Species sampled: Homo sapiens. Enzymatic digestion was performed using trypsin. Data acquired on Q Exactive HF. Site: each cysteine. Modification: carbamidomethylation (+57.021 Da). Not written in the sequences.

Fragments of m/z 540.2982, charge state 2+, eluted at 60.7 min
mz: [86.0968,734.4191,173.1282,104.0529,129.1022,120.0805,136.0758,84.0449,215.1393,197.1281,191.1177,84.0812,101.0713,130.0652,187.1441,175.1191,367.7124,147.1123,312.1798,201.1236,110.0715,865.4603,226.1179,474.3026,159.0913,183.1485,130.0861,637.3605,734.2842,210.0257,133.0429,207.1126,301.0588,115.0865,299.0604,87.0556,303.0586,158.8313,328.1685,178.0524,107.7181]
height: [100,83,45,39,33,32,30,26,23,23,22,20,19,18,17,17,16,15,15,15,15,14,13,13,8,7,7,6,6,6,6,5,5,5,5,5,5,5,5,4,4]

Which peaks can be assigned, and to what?
y(1) +R (175.1191), y(4) +SVI (474.3026), y(5) +Y (637.3605), y(6) +P (734.4191), y(6)++ (367.7124), y(7) +M (865.4603), b(2) +LT (215.1393), b(2)-H2O (197.1281), b(3)-H2O (328.1685), a(2) (187.1441), imm(L/I) (86.0968), imm(M) (104.0529), imm(Y) (136.0758)

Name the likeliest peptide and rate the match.
LTMPYSVIR 99%

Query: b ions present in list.
b2.